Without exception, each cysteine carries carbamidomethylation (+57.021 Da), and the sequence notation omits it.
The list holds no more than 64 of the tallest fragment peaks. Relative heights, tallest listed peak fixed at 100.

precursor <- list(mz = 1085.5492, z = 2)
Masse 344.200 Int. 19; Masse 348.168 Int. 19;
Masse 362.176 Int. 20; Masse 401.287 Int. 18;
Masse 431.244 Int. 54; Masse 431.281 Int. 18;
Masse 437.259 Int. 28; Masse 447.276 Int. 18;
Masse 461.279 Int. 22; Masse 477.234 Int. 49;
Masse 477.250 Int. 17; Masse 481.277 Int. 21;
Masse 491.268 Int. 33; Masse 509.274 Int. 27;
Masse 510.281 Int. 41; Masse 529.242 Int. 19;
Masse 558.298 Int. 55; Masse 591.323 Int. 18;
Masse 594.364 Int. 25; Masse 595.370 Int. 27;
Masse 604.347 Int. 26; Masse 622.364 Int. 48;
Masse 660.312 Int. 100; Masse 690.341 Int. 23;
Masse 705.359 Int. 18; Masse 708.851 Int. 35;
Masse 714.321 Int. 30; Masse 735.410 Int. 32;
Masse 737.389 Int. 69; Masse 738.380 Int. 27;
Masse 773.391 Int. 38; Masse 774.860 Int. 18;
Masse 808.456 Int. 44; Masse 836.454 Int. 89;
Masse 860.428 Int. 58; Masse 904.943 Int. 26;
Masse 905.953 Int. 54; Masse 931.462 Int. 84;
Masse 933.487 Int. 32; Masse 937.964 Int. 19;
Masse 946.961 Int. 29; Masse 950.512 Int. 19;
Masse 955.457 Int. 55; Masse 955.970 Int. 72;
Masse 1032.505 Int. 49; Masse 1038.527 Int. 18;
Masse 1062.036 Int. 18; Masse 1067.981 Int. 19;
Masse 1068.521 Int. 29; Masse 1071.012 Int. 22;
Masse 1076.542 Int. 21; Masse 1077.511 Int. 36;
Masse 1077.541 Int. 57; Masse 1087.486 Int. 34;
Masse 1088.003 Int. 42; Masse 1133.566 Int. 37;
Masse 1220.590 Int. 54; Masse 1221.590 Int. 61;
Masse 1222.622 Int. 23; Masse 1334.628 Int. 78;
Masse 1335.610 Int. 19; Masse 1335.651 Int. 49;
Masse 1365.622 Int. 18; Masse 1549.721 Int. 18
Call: FLTFLDVNSTTASLNDFHK
Est. probability: 0.99
PTMs: none
Formula: C99H148N24O31
Theoretical neutral mass: 2169.0742 Da
Explained intensity: 58%
Backbone bonds with an ion: 14 of 18
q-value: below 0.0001
Measured neutral mass: 2169.084 Da
Residues whose order the peaks leave open: F1-L2, N15-D16, F17-K19
Matched peaks:
ion	m/z
b_3-H2O	344.200
y_3	431.244
int TFLD	477.234
a_4	481.277
b_4-H2O	491.268
b_4	509.274
y_4-NH3	529.242
a_5	594.364
b_5-H2O	604.347
b_5	622.364
y_5	660.312
y_13-NH3++	708.851
b_6	737.389
y_6	773.391
y_14++	774.860
a_7	808.456
b_7	836.454
y_7	860.428
y_16++	904.943
y_8	931.462
b_8-NH3	933.487
y_17-NH3++	946.961
b_8	950.512
y_17++	955.457
y_9	1032.505
parent-H2O++	1076.542
y_10	1133.566
y_11	1220.590
y_11 isotope	1221.590
b_11-NH3	1222.622
y_12	1334.628

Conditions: The sample comes from Adineta vaga. Soluble protein extraction by Dounce lysis, dialysis, FASP tryptic digestion, nanoUHPLC (C18 25 cm) on timsTOF Pro (Bruker) nanoLC-MS/MS. Experimental condition: material: whole animal soluble protein extract. Protease for the digest: trypsin. Data acquired on timsTOF Pro.